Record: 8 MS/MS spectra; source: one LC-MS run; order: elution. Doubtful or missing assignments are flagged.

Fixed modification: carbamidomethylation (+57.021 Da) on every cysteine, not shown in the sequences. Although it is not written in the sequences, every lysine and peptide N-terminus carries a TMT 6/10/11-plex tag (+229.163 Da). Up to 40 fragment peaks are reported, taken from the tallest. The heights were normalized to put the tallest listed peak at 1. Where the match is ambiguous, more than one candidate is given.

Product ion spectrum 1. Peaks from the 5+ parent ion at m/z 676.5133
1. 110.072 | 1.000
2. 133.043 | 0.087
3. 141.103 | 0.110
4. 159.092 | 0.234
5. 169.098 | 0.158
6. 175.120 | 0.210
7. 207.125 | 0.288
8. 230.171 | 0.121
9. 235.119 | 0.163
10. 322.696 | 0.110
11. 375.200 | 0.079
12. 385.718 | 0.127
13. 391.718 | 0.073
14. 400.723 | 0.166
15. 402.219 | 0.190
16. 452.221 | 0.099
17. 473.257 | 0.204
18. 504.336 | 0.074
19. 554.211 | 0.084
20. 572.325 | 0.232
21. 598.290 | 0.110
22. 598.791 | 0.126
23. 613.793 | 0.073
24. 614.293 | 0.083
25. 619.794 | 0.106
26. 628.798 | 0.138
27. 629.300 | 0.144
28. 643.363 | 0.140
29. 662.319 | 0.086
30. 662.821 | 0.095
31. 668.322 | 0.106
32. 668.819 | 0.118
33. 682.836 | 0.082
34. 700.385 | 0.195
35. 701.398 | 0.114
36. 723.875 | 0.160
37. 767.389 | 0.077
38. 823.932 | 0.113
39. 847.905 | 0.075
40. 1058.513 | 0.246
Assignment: GDAVAGWGDHPALGCPHPPEDDSS(ph)LRAER
Posterior probability: 60%
Other possibilities: GDAVAGWGDHPALGCPHPPEDDS(ph)SLRAER 30%
The doubt is over which residue is modified.
Protein: Serine/threonine-protein kinase LMTK3 (Lmtk3, Q5XJV6) | Location: 683-711 | Precursor neutral mass: 3377.530 Da
Peak labels (top candidate):
1. 110.072 | 1.000 "Imm-H"
2. 133.043 | 0.087 "Imm-C(cam)"
3. 141.103 | 0.110 "int. PA-CO"
4. 159.092 | 0.234 "Imm-W"
5. 169.098 | 0.158 "int. PA"
6. 175.120 | 0.210 "y1"
7. 207.125 | 0.288 "int. HP-CO"
8. 230.171 | 0.121 "tag ion"
9. 235.119 | 0.163 "int. HP"
10. 322.696 | 0.110 "y5++"
11. 375.200 | 0.079 "y3"
12. 385.718 | 0.127 "unknown"
13. 391.718 | 0.073 "unknown"
14. 400.723 | 0.166 "y7-H3PO4++"
15. 402.219 | 0.190 "b2"
16. 452.221 | 0.099 "unknown"
17. 473.257 | 0.204 "b3"
18. 504.336 | 0.074 "unknown"
19. 554.211 | 0.084 "int. PPEDD"
20. 572.325 | 0.232 "b4"
21. 598.290 | 0.110 "b10++"
22. 598.791 | 0.126 "b10++ isotope"
23. 613.793 | 0.073 "unknown"
24. 614.293 | 0.083 "unknown"
25. 619.794 | 0.106 "unknown"
26. 628.798 | 0.138 "y11-H3PO4++"
27. 629.300 | 0.144 "y11-H3PO4++ isotope"
28. 643.363 | 0.140 "b5"
29. 662.319 | 0.086 "unknown"
30. 662.821 | 0.095 "unknown"
31. 668.322 | 0.106 "unknown"
32. 668.819 | 0.118 "unknown"
33. 682.836 | 0.082 "unknown"
34. 700.385 | 0.195 "b6"
35. 701.398 | 0.114 "unknown"
36. 723.875 | 0.160 "unknown"
37. 767.389 | 0.077 "b14++"
38. 823.932 | 0.113 "unknown"
39. 847.905 | 0.075 "unknown"
40. 1058.513 | 0.246 "b9"

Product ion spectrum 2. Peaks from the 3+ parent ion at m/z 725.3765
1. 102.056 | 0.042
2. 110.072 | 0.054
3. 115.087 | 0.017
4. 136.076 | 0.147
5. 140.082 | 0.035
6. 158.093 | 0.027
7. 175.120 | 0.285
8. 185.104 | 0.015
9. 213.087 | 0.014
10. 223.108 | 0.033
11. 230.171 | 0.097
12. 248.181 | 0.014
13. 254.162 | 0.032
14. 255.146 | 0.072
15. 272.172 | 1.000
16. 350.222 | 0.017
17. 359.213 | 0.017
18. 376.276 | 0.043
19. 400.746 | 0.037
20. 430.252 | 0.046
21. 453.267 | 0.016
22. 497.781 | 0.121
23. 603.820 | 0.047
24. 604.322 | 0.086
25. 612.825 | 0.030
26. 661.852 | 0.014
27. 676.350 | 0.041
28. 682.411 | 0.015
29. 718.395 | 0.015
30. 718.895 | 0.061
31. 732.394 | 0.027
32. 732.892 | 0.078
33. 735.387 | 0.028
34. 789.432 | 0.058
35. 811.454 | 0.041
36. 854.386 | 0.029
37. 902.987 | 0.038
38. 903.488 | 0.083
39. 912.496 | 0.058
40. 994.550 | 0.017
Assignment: EAIREPS(ph)PDGSLILDPR
Posterior probability: 98%
Protein: Family with sequence similarity 149, member B (Fam149b, A0A2C9F2B4) | Location: 225-241 | Precursor neutral mass: 2173.108 Da
Peak labels:
1. 102.056 | 0.042 "Imm-E"
2. 110.072 | 0.054 "unknown"
3. 115.087 | 0.017 "unknown"
4. 136.076 | 0.147 "unknown"
5. 140.082 | 0.035 "unknown"
6. 158.093 | 0.027 "y1-NH3"
7. 175.120 | 0.285 "y1"
8. 185.104 | 0.015 "unknown"
9. 213.087 | 0.014 "int. PD"
10. 223.108 | 0.033 "unknown"
11. 230.171 | 0.097 "tag ion"
12. 248.181 | 0.014 "unknown"
13. 254.162 | 0.032 "y2-H2O"
14. 255.146 | 0.072 "y2-NH3"
15. 272.172 | 1.000 "y2"
16. 350.222 | 0.017 "b4++"
17. 359.213 | 0.017 "b1"
18. 376.276 | 0.043 "unknown"
19. 400.746 | 0.037 "unknown"
20. 430.252 | 0.046 "b2"
21. 453.267 | 0.016 "unknown"
22. 497.781 | 0.121 "b7-H3PO4++"
23. 603.820 | 0.047 "b9-H3PO4++"
24. 604.322 | 0.086 "unknown"
25. 612.825 | 0.030 "unknown"
26. 661.852 | 0.014 "unknown"
27. 676.350 | 0.041 "unknown"
28. 682.411 | 0.015 "b4-NH3"
29. 718.395 | 0.015 "unknown"
30. 718.895 | 0.061 "unknown"
31. 732.394 | 0.027 "b12-H3PO4++"
32. 732.892 | 0.078 "unknown"
33. 735.387 | 0.028 "unknown"
34. 789.432 | 0.058 "unknown"
35. 811.454 | 0.041 "b5-NH3"
36. 854.386 | 0.029 "unknown"
37. 902.987 | 0.038 "b15-H3PO4++"
38. 903.488 | 0.083 "unknown"
39. 912.496 | 0.058 "unknown"
40. 994.550 | 0.017 "b7-H3PO4"

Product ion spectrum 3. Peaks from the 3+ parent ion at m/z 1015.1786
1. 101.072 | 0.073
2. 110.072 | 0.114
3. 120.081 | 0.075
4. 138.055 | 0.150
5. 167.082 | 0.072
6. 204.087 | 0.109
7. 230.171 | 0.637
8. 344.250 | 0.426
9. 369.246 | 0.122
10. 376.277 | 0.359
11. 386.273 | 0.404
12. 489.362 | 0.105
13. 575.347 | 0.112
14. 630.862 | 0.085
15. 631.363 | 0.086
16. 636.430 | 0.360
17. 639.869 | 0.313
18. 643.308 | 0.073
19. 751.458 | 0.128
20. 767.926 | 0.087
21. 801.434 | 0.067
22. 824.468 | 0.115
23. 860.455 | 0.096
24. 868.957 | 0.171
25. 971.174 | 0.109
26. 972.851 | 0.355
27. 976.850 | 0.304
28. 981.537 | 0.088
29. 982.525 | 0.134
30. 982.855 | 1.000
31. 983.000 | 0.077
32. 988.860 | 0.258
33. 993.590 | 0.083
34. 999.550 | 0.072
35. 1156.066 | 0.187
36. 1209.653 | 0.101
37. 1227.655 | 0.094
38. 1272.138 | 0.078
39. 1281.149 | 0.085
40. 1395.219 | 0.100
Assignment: RPSSLNDLDQS(ph)QDEREIDFLK
Posterior probability: 50%
Other possibilities: RPS(ph)SLNDLDQSQDEREIDFLK 25%; RPSS(ph)LNDLDQSQDEREIDFLK 20%
The doubt is over which residue is modified.
Protein: Janus kinase and microtubule-interacting protein 3 (Jakmip3, Q5DTN8) | Location: 381-401 | Precursor neutral mass: 3042.514 Da
Peak labels (top candidate):
1. 101.072 | 0.073 "Imm-Q"
2. 110.072 | 0.114 "unknown"
3. 120.081 | 0.075 "Imm-F"
4. 138.055 | 0.150 "unknown"
5. 167.082 | 0.072 "unknown"
6. 204.087 | 0.109 "unknown"
7. 230.171 | 0.637 "tag ion"
8. 344.250 | 0.426 "unknown"
9. 369.246 | 0.122 "unknown"
10. 376.277 | 0.359 "y1"
11. 386.273 | 0.404 "b1"
12. 489.362 | 0.105 "y2"
13. 575.347 | 0.112 "y7++"
14. 630.862 | 0.085 "y8-H2O++"
15. 631.363 | 0.086 "y8-H2O++ isotope"
16. 636.430 | 0.360 "y3"
17. 639.869 | 0.313 "y8++"
18. 643.308 | 0.073 "unknown"
19. 751.458 | 0.128 "y4"
20. 767.926 | 0.087 "unknown"
21. 801.434 | 0.067 "unknown"
22. 824.468 | 0.115 "unknown"
23. 860.455 | 0.096 "unknown"
24. 868.957 | 0.171 "unknown"
25. 971.174 | 0.109 "unknown"
26. 972.851 | 0.355 "unknown"
27. 976.850 | 0.304 "unknown"
28. 981.537 | 0.088 "b7-H2O"
29. 982.525 | 0.134 "precursor-H3PO4+++"
30. 982.855 | 1.000 "unknown"
31. 983.000 | 0.077 "unknown"
32. 988.860 | 0.258 "unknown"
33. 993.590 | 0.083 "y6"
34. 999.550 | 0.072 "b7"
35. 1156.066 | 0.187 "unknown"
36. 1209.653 | 0.101 "b9-H2O"
37. 1227.655 | 0.094 "b9"
38. 1272.138 | 0.078 "unknown"
39. 1281.149 | 0.085 "unknown"
40. 1395.219 | 0.100 "unknown"

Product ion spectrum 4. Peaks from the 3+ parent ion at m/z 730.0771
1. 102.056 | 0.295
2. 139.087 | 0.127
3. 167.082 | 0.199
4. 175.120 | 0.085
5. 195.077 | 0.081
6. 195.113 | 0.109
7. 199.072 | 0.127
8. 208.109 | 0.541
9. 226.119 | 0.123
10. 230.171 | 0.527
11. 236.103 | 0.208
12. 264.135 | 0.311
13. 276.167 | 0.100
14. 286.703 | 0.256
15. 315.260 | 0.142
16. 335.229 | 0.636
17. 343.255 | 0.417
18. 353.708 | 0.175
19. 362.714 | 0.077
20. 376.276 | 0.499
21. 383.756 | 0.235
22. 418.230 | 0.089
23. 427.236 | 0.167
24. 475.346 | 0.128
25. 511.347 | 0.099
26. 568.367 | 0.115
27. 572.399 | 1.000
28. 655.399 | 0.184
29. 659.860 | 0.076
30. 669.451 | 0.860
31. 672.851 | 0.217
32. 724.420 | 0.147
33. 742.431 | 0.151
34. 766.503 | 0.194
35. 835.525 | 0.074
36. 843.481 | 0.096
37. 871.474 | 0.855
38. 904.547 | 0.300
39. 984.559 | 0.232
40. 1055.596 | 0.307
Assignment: LPAGSSELALSS(ph)PPPVK
Posterior probability: 85%
Other possibilities: LPAGSSELALS(ph)SPPPVK 15%
The doubt is over which residue is modified.
Protein: Regulator of G-protein signaling 12 (Rgs12, Q8CGE9) | Location: 1222-1238 | Precursor neutral mass: 2187.209 Da
Peak labels (top candidate):
1. 102.056 | 0.295 "Imm-E"
2. 139.087 | 0.127 "unknown"
3. 167.082 | 0.199 "unknown"
4. 175.120 | 0.085 "unknown"
5. 195.077 | 0.081 "unknown"
6. 195.113 | 0.109 "int. PP"
7. 199.072 | 0.127 "unknown"
8. 208.109 | 0.541 "unknown"
9. 226.119 | 0.123 "int. PAG"
10. 230.171 | 0.527 "tag ion"
11. 236.103 | 0.208 "unknown"
12. 264.135 | 0.311 "unknown"
13. 276.167 | 0.100 "unknown"
14. 286.703 | 0.256 "y3++"
15. 315.260 | 0.142 "a1"
16. 335.229 | 0.636 "y4++"
17. 343.255 | 0.417 "b1"
18. 353.708 | 0.175 "unknown"
19. 362.714 | 0.077 "unknown"
20. 376.276 | 0.499 "y1"
21. 383.756 | 0.235 "y5++"
22. 418.230 | 0.089 "unknown"
23. 427.236 | 0.167 "unknown"
24. 475.346 | 0.128 "y2"
25. 511.347 | 0.099 "b3"
26. 568.367 | 0.115 "b4"
27. 572.399 | 1.000 "y3"
28. 655.399 | 0.184 "b5"
29. 659.860 | 0.076 "unknown"
30. 669.451 | 0.860 "y4"
31. 672.851 | 0.217 "unknown"
32. 724.420 | 0.147 "b6-H2O"
33. 742.431 | 0.151 "b6"
34. 766.503 | 0.194 "y5"
35. 835.525 | 0.074 "y6-H3PO4"
36. 843.481 | 0.096 "a7"
37. 871.474 | 0.855 "b7"
38. 904.547 | 0.300 "unknown"
39. 984.559 | 0.232 "b8"
40. 1055.596 | 0.307 "b9"

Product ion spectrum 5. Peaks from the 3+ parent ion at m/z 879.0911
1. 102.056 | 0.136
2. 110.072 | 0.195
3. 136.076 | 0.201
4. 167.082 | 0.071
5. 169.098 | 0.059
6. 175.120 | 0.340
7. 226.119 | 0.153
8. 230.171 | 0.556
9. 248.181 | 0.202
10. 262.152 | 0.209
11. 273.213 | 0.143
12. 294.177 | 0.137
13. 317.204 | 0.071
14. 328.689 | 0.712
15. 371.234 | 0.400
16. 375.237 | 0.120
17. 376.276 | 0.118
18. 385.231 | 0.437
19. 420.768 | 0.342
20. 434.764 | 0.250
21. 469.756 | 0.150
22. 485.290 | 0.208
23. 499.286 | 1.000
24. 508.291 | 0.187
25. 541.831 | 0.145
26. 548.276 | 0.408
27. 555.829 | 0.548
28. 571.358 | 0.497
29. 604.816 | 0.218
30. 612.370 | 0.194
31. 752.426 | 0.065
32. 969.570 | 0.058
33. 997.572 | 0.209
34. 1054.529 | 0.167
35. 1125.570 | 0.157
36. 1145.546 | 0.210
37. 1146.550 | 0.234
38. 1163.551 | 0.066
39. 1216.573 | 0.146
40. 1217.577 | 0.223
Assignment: GRSGS(ph)IVELLAGGGSSCS(ph)PVLSR
Posterior probability: 75%
Other possibilities: GRSGS(ph)IVELLAGGGSS(ph)CSPVLSR 10%; GRSGS(ph)IVELLAGGGS(ph)SCSPVLSR 5%
The doubt is over which residue is modified.
Protein: Huntingtin (Htt, P42859) | Location: 394-416 | Precursor neutral mass: 2634.251 Da
Peak labels (top candidate):
1. 102.056 | 0.136 "Imm-E"
2. 110.072 | 0.195 "unknown"
3. 136.076 | 0.201 "unknown"
4. 167.082 | 0.071 "unknown"
5. 169.098 | 0.059 "unknown"
6. 175.120 | 0.340 "y1"
7. 226.119 | 0.153 "unknown"
8. 230.171 | 0.556 "tag ion"
9. 248.181 | 0.202 "unknown"
10. 262.152 | 0.209 "y2"
11. 273.213 | 0.143 "unknown"
12. 294.177 | 0.137 "b4++"
13. 317.204 | 0.071 "unknown"
14. 328.689 | 0.712 "b5-H3PO4++"
15. 371.234 | 0.400 "unknown"
16. 375.237 | 0.120 "y3"
17. 376.276 | 0.118 "unknown"
18. 385.231 | 0.437 "b6-H3PO4++"
19. 420.768 | 0.342 "unknown"
20. 434.764 | 0.250 "b7-H3PO4++"
21. 469.756 | 0.150 "unknown"
22. 485.290 | 0.208 "unknown"
23. 499.286 | 1.000 "b8-H3PO4++"
24. 508.291 | 0.187 "unknown"
25. 541.831 | 0.145 "unknown"
26. 548.276 | 0.408 "b8++"
27. 555.829 | 0.548 "b9-H3PO4++"
28. 571.358 | 0.497 "y5"
29. 604.816 | 0.218 "b9++"
30. 612.370 | 0.194 "b10-H3PO4++"
31. 752.426 | 0.065 "unknown"
32. 969.570 | 0.058 "unknown"
33. 997.572 | 0.209 "b8-H3PO4"
34. 1054.529 | 0.167 "unknown"
35. 1125.570 | 0.157 "unknown"
36. 1145.546 | 0.210 "y12-H3PO4"
37. 1146.550 | 0.234 "y12-H3PO4 isotope"
38. 1163.551 | 0.066 "unknown"
39. 1216.573 | 0.146 "y13-H3PO4"
40. 1217.577 | 0.223 "unknown"

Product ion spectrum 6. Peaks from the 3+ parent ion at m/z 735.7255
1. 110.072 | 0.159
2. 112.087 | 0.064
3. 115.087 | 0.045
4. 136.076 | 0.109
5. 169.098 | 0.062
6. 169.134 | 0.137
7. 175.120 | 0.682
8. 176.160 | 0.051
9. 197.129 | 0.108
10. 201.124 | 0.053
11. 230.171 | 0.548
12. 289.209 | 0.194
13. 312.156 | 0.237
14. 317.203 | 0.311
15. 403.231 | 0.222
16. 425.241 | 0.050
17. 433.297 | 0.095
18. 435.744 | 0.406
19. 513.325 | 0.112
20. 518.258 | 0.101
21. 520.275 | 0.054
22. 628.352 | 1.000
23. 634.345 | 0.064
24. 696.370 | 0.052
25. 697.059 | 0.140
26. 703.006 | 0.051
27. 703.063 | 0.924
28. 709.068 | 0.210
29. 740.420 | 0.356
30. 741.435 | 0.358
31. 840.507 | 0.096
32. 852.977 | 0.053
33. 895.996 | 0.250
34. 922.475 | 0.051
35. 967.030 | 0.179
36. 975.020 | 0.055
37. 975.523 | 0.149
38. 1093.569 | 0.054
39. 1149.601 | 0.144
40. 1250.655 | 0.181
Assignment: SPVDIVTGGIS(ph)PVRDLDR
Posterior probability: 85%
Other possibilities: SPVDIVT(ph)GGISPVRDLDR 15%
The doubt is over which residue is modified.
Protein: Lipopolysaccharide-responsive and beige-like anchor protein (Lrba, E9Q3Y4) | Location: 1487-1504 | Precursor neutral mass: 2204.155 Da
Peak labels (top candidate):
1. 110.072 | 0.159 "unknown"
2. 112.087 | 0.064 "Imm-R-NH3"
3. 115.087 | 0.045 "unknown"
4. 136.076 | 0.109 "unknown"
5. 169.098 | 0.062 "unknown"
6. 169.134 | 0.137 "int. PV-CO"
7. 175.120 | 0.682 "y1"
8. 176.160 | 0.051 "unknown"
9. 197.129 | 0.108 "int. PV"
10. 201.124 | 0.053 "int. VT"
11. 230.171 | 0.548 "tag ion"
12. 289.209 | 0.194 "a1"
13. 312.156 | 0.237 "int. PVD"
14. 317.203 | 0.311 "b1"
15. 403.231 | 0.222 "y3"
16. 425.241 | 0.050 "int. PVDI"
17. 433.297 | 0.095 "unknown"
18. 435.744 | 0.406 "y7++"
19. 513.325 | 0.112 "b3"
20. 518.258 | 0.101 "y4"
21. 520.275 | 0.054 "unknown"
22. 628.352 | 1.000 "b4"
23. 634.345 | 0.064 "y12-H3PO4++"
24. 696.370 | 0.052 "int. PVRDLD"
25. 697.059 | 0.140 "unknown"
26. 703.006 | 0.051 "unknown"
27. 703.063 | 0.924 "precursor-H3PO4+++"
28. 709.068 | 0.210 "unknown"
29. 740.420 | 0.356 "y14-H3PO4++"
30. 741.435 | 0.358 "b5"
31. 840.507 | 0.096 "b6"
32. 852.977 | 0.053 "b15-H3PO4++"
33. 895.996 | 0.250 "y17-H3PO4++"
34. 922.475 | 0.051 "unknown"
35. 967.030 | 0.179 "b17-H3PO4++"
36. 975.020 | 0.055 "unknown"
37. 975.523 | 0.149 "unknown"
38. 1093.569 | 0.054 "unknown"
39. 1149.601 | 0.144 "unknown"
40. 1250.655 | 0.181 "unknown"

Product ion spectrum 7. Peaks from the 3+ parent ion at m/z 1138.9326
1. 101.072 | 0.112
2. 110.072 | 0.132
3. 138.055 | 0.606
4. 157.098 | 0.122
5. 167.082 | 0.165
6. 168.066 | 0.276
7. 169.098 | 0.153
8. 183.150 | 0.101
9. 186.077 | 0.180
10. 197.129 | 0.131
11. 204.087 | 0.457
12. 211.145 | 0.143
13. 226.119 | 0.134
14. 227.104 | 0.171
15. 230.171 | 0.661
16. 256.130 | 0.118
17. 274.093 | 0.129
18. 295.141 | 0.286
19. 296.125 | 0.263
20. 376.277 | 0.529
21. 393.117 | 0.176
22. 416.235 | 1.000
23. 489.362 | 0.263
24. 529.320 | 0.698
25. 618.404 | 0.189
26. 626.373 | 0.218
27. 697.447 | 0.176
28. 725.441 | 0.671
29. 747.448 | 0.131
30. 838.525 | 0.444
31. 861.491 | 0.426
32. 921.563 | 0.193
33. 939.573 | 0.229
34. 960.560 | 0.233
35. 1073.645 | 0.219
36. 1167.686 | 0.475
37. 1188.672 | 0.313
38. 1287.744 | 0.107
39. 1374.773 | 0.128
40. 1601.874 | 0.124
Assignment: ADLPVITIDPAS(ph)PQSPESVDLVNEELK
Posterior probability: 60%
Other possibilities: ADLPVITIDPASPQS(ph)PESVDLVNEELK 40%
The doubt is over which residue is modified.
Protein: Sodium/hydrogen exchanger 1 (Slc9a1, Q61165) | Location: 716-742 | Precursor neutral mass: 3413.776 Da
Peak labels (top candidate):
1. 101.072 | 0.112 "Imm-Q"
2. 110.072 | 0.132 "unknown"
3. 138.055 | 0.606 "unknown"
4. 157.098 | 0.122 "unknown"
5. 167.082 | 0.165 "unknown"
6. 168.066 | 0.276 "unknown"
7. 169.098 | 0.153 "int. PA"
8. 183.150 | 0.101 "int. LP-CO"
9. 186.077 | 0.180 "unknown"
10. 197.129 | 0.131 "int. PV"
11. 204.087 | 0.457 "unknown"
12. 211.145 | 0.143 "int. LP"
13. 226.119 | 0.134 "int. PQ"
14. 227.104 | 0.171 "int. PE"
15. 230.171 | 0.661 "tag ion"
16. 256.130 | 0.118 "unknown"
17. 274.093 | 0.129 "unknown"
18. 295.141 | 0.286 "unknown"
19. 296.125 | 0.263 "unknown"
20. 376.277 | 0.529 "y1"
21. 393.117 | 0.176 "int. S(ph)PQ"
22. 416.235 | 1.000 "b2"
23. 489.362 | 0.263 "y2"
24. 529.320 | 0.698 "b3"
25. 618.404 | 0.189 "y3"
26. 626.373 | 0.218 "b4"
27. 697.447 | 0.176 "a5"
28. 725.441 | 0.671 "b5"
29. 747.448 | 0.131 "y4"
30. 838.525 | 0.444 "b6"
31. 861.491 | 0.426 "y5"
32. 921.563 | 0.193 "b7-H2O"
33. 939.573 | 0.229 "b7"
34. 960.560 | 0.233 "y6"
35. 1073.645 | 0.219 "y7"
36. 1167.686 | 0.475 "b9"
37. 1188.672 | 0.313 "y8"
38. 1287.744 | 0.107 "y9"
39. 1374.773 | 0.128 "y10"
40. 1601.874 | 0.124 "unknown"

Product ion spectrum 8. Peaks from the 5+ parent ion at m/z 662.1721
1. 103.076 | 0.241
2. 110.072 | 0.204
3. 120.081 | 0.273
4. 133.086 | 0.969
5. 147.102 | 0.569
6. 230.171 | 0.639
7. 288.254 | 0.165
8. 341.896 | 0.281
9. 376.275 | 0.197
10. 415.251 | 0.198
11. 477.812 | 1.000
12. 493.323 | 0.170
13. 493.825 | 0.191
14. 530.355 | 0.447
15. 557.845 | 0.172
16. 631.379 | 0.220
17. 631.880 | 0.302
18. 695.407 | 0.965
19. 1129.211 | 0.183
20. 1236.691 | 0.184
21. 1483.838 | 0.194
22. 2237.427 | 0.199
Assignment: QGLKS(ph)PPESLNDLGAFESLRVPGK
Posterior probability: 90%
Protein: Syndetin (Vps50, Q8CI71) | Location: 11-34 | Precursor neutral mass: 3305.824 Da
Peak labels:
1. 103.076 | 0.241 "unknown"
2. 110.072 | 0.204 "unknown"
3. 120.081 | 0.273 "Imm-F"
4. 133.086 | 0.969 "unknown"
5. 147.102 | 0.569 "unknown"
6. 230.171 | 0.639 "tag ion"
7. 288.254 | 0.165 "unknown"
8. 341.896 | 0.281 "unknown"
9. 376.275 | 0.197 "y1"
10. 415.251 | 0.198 "b2"
11. 477.812 | 1.000 "b5-H3PO4++"
12. 493.323 | 0.170 "y7++"
13. 493.825 | 0.191 "y7++ isotope"
14. 530.355 | 0.447 "y3"
15. 557.845 | 0.172 "y8++"
16. 631.379 | 0.220 "y9++"
17. 631.880 | 0.302 "y9++ isotope"
18. 695.407 | 0.965 "y11++"
19. 1129.211 | 0.183 "unknown"
20. 1236.691 | 0.184 "unknown"
21. 1483.838 | 0.194 "unknown"
22. 2237.427 | 0.199 "unknown"

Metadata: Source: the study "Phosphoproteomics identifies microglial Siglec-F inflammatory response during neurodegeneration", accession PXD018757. Species of origin: Mus musculus. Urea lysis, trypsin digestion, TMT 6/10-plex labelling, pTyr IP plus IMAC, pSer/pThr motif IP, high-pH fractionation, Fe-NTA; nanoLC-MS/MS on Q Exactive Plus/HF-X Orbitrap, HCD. The peptides come from proteins digested with trypsin. Ions fragmented via HCD.